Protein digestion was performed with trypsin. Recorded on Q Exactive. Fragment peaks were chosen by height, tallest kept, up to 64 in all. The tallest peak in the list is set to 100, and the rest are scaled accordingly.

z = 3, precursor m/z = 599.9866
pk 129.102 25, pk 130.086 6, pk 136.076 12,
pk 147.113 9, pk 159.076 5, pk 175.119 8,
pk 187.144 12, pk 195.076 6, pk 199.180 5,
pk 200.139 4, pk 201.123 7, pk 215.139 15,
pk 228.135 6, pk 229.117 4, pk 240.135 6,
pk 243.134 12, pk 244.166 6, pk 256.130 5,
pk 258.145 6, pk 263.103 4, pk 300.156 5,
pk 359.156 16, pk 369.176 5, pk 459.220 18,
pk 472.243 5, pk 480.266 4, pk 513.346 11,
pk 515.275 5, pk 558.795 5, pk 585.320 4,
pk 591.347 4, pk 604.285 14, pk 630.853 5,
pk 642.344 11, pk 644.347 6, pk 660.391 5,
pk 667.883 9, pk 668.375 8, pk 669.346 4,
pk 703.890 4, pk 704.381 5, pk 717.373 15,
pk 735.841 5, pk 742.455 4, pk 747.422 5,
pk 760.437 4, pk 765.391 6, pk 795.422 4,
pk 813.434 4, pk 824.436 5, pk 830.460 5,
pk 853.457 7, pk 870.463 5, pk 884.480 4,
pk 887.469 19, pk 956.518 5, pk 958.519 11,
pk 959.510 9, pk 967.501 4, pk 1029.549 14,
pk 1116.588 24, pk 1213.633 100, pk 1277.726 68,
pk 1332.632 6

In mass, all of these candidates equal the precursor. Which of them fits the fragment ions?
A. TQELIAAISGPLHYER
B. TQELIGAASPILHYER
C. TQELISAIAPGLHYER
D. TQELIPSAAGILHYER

Select D (TQELIPSAAGILHYER).

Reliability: 0.99
Peaks accounted for: y1+ +R 175.12 | y4+ +HYE 604.29 | y5+ +L 717.37 | y6+ +I 830.46 | y7+ +G 887.47 | y8+ +A 958.52 | y9+ +A 1029.55 | y9++ 515.28 | y10+ +S 1116.59 | y10++ 558.80 | y11+ +P 1213.63 | b3+ +TQE 359.16 | b4+ +L 472.24 | b5+ +I 585.32 | y6-NH3+ 813.43 | y7-NH3+ 870.46 | internal-SA 159.08 | internal-EL-CO 215.14 | internal-EL 243.13 | internal-PSA 256.13 | Y immonium 136.08